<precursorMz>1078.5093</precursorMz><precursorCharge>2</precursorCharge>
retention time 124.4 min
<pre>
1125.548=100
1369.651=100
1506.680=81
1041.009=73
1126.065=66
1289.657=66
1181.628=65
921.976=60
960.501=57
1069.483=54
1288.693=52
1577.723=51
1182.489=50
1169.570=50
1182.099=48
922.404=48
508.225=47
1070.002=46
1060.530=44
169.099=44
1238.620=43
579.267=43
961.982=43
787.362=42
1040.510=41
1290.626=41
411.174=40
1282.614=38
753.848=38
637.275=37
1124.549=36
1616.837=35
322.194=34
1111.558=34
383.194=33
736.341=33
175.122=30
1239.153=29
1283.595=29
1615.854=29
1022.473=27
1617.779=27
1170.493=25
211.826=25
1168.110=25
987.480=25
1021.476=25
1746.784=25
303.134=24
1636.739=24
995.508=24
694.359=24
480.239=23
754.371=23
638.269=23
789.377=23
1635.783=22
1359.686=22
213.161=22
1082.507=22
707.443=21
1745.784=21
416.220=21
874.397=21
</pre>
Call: C(pyrocam)LGPPAAHSLSEEMELEFR
Estimated confidence: long shot
Neutral mass: 2155.004 Da
Explained peaks:
y(1) +R: 175.122
y(2) +F: 322.194
y(8): 1082.507
y(10) +LS: 1282.614
y(11) +S: 1369.651
y(12) +H: 1506.680
y(12)^2: 753.848
y(13) +A: 1577.723
y(13)^2: 789.377
b(4): 411.174
b(5) +P: 508.225
b(6) +A: 579.267
b(8) +AH: 787.362
b(9) +S: 874.397
b(10) +L: 987.480
precursor-H2O^2: 1069.483
precursor-NH3^2: 1070.002

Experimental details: Sampled organism(s): Homo sapiens. Experimental condition: strain: HK-2; material: cells. The digestion used trypsin. The spectra come from Q Exactive, and fragmentation was by HCD.